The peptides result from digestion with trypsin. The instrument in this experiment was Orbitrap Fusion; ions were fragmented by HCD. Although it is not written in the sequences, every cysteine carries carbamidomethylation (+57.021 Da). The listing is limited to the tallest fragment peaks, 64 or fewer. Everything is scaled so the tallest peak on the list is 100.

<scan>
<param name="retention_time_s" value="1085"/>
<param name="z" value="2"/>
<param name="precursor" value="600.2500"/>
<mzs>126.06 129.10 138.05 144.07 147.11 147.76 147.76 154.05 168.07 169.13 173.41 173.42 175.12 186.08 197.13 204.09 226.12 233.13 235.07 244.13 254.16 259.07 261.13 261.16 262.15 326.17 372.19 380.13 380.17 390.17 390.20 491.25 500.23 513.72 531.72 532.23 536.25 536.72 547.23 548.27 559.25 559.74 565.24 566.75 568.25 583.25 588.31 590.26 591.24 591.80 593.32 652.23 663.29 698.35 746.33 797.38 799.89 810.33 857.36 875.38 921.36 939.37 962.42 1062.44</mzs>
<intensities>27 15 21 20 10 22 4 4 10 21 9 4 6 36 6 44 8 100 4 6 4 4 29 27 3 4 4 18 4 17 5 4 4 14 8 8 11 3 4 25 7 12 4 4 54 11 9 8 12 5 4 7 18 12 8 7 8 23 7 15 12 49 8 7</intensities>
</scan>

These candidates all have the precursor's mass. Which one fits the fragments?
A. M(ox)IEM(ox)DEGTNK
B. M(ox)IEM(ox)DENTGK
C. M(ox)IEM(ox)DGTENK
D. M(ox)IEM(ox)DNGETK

(C)
Compare the matched b and y ions: 9 for A, 8 for B, 11 for C and 8 for D.

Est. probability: 99%
Fragment assignments: 129.10 is y1-H2O, 147.11 is y1, 197.13 is b2-CH4SO, 233.13 is a2, 244.13 is y2-NH3, 261.13 is b2, 261.16 is y2, 326.17 is b3-CH4SO, 372.19 is y3-H2O, 390.17 is b3, 390.20 is y3, 491.25 is y4, 548.27 is y5, 568.25 is precursor-CH4SO^2, 591.24 is precursor-H2O^2, 652.23 is b5, 663.29 is y6, 746.33 is y7-CH4SO, 810.33 is y7, 875.38 is y8-CH4SO, 921.36 is y8-H2O, 939.37 is y8